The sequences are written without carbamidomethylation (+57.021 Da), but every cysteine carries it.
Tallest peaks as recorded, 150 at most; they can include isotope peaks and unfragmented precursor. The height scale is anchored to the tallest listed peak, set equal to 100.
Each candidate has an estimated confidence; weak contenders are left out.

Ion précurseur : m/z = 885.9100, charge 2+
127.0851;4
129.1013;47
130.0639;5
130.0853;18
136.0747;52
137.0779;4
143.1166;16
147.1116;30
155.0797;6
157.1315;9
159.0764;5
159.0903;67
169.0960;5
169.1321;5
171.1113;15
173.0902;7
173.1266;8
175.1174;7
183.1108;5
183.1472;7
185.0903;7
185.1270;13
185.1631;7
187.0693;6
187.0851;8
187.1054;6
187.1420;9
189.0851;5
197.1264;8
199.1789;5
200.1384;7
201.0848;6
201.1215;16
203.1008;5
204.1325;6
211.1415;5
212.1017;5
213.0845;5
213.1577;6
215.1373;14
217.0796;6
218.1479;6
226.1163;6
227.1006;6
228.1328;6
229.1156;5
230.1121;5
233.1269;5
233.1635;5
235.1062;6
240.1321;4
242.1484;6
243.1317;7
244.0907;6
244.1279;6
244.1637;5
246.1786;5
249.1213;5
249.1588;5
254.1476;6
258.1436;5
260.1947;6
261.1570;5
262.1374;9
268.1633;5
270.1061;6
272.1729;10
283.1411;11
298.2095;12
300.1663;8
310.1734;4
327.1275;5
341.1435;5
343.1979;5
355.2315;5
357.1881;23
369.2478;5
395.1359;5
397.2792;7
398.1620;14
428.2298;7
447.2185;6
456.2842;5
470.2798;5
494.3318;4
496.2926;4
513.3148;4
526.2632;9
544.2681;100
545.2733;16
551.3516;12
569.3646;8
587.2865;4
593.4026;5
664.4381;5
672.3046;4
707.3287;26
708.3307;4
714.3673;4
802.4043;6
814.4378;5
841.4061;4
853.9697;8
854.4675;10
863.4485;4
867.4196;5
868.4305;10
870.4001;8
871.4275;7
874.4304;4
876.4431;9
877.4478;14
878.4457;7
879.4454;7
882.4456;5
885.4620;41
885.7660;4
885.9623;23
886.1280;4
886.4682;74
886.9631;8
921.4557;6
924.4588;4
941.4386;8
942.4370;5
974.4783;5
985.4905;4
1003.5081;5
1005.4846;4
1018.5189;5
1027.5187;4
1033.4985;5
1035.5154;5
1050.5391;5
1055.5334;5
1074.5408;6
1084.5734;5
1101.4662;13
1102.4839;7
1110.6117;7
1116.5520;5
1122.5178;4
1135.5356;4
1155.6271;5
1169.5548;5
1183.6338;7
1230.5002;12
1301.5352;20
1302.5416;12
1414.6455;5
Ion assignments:
- y1+ +K, 147.1116
- y2+ +D, 262.1374
- y4+ +GQ, 447.2185
- y5+ +P, 544.2681
- y6+ +Y, 707.3287
- y7+ +Y, 870.4001
- y8+ +A, 941.4386
- y9+ +C, 1101.4662
- y10+ +E, 1230.5002
- y11+ +A, 1301.5352
- y12+ +L, 1414.6455
- b2+ +GI, 171.1113
- b3+ +W, 357.1881
- b4+ +L, 470.2798
- y1-H2O+, 129.1013
- y1-NH3+, 130.0853
- y2-H2O+, 244.1279
- y5-H2O+, 526.2632
- a2+, 143.1166
- internal PG-CO, 127.0851
- internal PG, 155.0797
- internal LA-CO, 157.1315
- internal AE-CO, 173.0902
- internal LA, 185.1270
- internal AE, 201.0848
- internal AY, 235.1062
- internal QD, 244.0907
- internal IW-CO, 272.1729
- internal IW, 300.1663
- internal CAY, 395.1359
- internal PGQD, 398.1620
- Y immonium, 136.0747
- W immonium, 159.0903
- Y immonium 13C, 137.0779
- y5+ 13C, 545.2733
- y6+ 13C, 708.3307
- y8+ 13C, 942.4370
- y11+ 13C, 1302.5416
Rank 1: GIWLAECAYYPGQDK
Certainty: high
Modifications: only the fixed ones
Molecular formula: C81H115N19O24S
Calculated mass: 1769.8083 Da
Mass error: -1.6 ppm
Neutral mass: 1769.805 Da
Residues the ladder does not order: G1-I2, G12-Q13

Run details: The digest was prepared with trypsin. Mass spectrometer: Q Exactive Plus. Fragmentation method: HCD.